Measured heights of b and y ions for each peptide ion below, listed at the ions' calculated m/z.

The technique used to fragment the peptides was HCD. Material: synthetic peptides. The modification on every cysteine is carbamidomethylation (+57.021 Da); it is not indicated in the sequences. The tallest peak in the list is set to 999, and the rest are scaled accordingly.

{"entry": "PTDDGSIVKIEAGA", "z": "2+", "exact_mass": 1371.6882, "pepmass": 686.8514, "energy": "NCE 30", "moz": [147.076, 199.108, 218.114, 314.135, 347.156, 429.162, 460.240, 486.183, 513.777, 573.215, 578.298, 588.335, 613.817, 785.368, 800.488, 887.520, 913.463, 944.541, 1026.547, 1059.568, 1155.589, 1174.595, 1275.643], "intensity": [346, 922, 269, 653, 230, 999, 154, 192, 192, 307, 307, 807, 346, 730, 307, 192, 307, 461, 154, 307, 307, 615, 538], "ann": ["y2", "b2", "y3", "b3", "y4", "b4", "y5", "b5", "b10²⁺", "b6", "b11²⁺", "y6", "b12²⁺", "b8", "y8", "y9", "b9", "y10", "b10", "y11", "b11", "y12", "y13"]}

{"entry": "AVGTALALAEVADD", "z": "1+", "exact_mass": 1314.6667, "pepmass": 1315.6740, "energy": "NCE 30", "moz": [400.219, 513.303, 584.340, 697.424, 768.461, 897.504], "intensity": [325, 638, 999, 795, 590, 614], "ann": ["b5", "b6", "b7", "b8", "b9", "b10"]}

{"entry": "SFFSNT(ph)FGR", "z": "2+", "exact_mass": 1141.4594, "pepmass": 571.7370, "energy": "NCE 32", "moz": [175.119, 232.140, 235.108, 379.209, 454.687, 674.266, 761.298, 908.366], "intensity": [300, 130, 999, 360, 150, 190, 949, 859], "ann": ["y1", "y2", "b2", "y3", "y7²⁺", "y5", "y6", "y7"]}

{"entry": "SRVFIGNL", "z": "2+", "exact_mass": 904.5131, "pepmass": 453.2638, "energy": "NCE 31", "moz": [132.102, 244.140, 246.145, 303.166, 343.209, 490.277, 603.361, 660.383, 774.426], "intensity": [400, 130, 100, 40, 90, 999, 599, 749, 729], "ann": ["y1", "b2", "y2", "y3", "b3", "b4", "b5", "b6", "b7"]}

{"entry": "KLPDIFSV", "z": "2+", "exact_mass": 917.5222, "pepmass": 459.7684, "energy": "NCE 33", "moz": [118.086, 205.118, 242.186, 352.187, 454.266, 567.350, 677.350, 714.419, 801.451], "intensity": [609, 999, 130, 50, 160, 400, 40, 150, 110], "ann": ["y1", "y2", "b2", "y3", "b4", "b5", "y6", "b6", "b7"]}